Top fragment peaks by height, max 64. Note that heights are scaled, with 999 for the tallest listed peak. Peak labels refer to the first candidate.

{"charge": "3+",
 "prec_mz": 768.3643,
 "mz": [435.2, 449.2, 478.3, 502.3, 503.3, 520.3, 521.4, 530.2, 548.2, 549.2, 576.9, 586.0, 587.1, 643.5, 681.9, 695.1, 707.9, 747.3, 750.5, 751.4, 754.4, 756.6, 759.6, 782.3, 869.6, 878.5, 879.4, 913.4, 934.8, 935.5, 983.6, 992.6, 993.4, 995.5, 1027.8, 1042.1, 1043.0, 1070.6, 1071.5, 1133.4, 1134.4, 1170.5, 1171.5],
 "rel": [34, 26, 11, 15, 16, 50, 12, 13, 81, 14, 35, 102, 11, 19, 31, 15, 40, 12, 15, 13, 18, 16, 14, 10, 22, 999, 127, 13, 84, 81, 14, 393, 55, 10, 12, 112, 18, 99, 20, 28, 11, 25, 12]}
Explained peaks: 1170.5: y9; 707.9: y11^2 +EN(+0.98); 878.5: y14^2 +PED; 934.8: y15^2 +I; 992.6: y16^2 +D; 1042.1: y17^2 +V; 1070.6: y18^2 +G; 435.2: b4; 548.2: b5 +I; 1133.4: b10; 576.9: y9-H2O^2; 869.6: y14-H2O^2; 520.3: a5; 586.0: y9^2 or y14^3; 549.2: b5 isotope; 1134.4: b10 isotope; 1171.5: y9 isotope
Top candidate: YGVDIPEDEN(+0.98)EKMFFLIDK (95%)
Elemental formula: C105H155N21O35S
Monoisotopic mass: 2302.0715 Da
Mass error: -0.2 ppm
Share of listed intensity explained: 78%
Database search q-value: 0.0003
Protein: Interferon-induced GTP-binding protein Mx1 (MX1, P20591)
Position in protein: 360-378
Observed mass: 2302.071 Da
Order taken from the database: P6-D8, E9-N10, E11-K19

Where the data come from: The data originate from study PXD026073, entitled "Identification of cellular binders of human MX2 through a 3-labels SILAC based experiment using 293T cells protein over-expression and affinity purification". The sample is from Homo sapiens. Sample conditions: strain: 293T; material: cell lysate; extract: streptavidin affinity purification. Protease used: trypsin. MS used: LTQ Orbitrap Velos. Fragment tolerance: 0.5 m/z.